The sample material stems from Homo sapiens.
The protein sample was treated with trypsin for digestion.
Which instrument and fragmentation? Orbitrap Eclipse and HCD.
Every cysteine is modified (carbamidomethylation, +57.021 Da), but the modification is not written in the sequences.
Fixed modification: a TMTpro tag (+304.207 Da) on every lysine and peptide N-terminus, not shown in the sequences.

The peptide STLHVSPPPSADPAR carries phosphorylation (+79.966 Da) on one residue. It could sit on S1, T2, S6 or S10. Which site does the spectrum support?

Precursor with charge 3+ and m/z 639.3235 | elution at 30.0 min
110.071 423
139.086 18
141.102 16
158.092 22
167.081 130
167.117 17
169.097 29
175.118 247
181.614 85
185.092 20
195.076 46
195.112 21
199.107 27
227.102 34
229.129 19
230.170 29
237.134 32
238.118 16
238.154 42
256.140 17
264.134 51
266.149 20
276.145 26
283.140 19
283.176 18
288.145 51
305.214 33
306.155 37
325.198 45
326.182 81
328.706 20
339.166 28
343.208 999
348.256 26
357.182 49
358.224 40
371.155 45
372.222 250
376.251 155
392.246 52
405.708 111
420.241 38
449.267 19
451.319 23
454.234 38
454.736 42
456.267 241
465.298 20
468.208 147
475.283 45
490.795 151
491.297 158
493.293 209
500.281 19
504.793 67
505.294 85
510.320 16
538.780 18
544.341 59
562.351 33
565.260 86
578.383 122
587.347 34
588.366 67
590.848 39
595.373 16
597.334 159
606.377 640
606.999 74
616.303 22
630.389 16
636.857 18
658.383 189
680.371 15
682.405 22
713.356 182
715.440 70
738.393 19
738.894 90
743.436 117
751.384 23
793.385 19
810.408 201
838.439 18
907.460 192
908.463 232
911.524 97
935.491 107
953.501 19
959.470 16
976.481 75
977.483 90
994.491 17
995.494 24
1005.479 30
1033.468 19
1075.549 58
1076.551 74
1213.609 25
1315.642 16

Placement on S6 fits b4²⁺ at 372.222, b2 at 493.293 and b3 at 606.377; placement on T2 does not. On the basis of y7 at 713.356, y8 at 810.408 and y9 at 907.460, the site that fits is S6, not S10. S6, not S1, is consistent with b4²⁺ at 372.222, b2 at 493.293 and b3 at 606.377. Modification site S6, peptide STLHVS(ph)PPPSADPAR.

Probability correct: 99%
Assignments: 110.071 -> immonium H, 141.102 -> internal PA-CO, 158.092 -> y1-NH3, 167.081 -> internal PS-H2O, 167.117 -> internal PP-CO, 169.097 -> internal PA, 175.118 -> y1, 185.092 -> internal PS, 195.112 -> internal PP, 229.129 -> y2-NH3, 237.134 -> internal HV, 305.214 -> tag ion, 325.198 -> y3-H2O, 326.182 -> y3-NH3, 343.208 -> y3, 357.182 -> y7²⁺, 371.155 -> internal PSAD, 372.222 -> b4²⁺, 392.246 -> b1, 405.708 -> y8²⁺, 454.234 -> y9²⁺, 454.736 -> y9²⁺+i, 456.267 -> b6-H3PO4²⁺, 465.298 -> a2, 468.208 -> internal PPSAD, 475.283 -> b2-H2O, 493.293 -> b2, 504.793 -> b7-H3PO4²⁺, 505.294 -> b7-H3PO4²⁺+i, 565.260 -> internal PPPSAD, 578.383 -> a3, 588.366 -> b3-H2O, 606.377 -> b3, 616.303 -> y6, 713.356 -> y7, 715.440 -> a4, 738.393 -> b12-H3PO4²⁺, 743.436 -> b4, 793.385 -> y8-NH3, 810.408 -> y8, 907.460 -> y9, 911.524 -> b6-H3PO4, 976.481 -> y10-H3PO4, 977.483 -> y10-H3PO4+i, 1075.549 -> y11-H3PO4, 1076.551 -> y11-H3PO4+i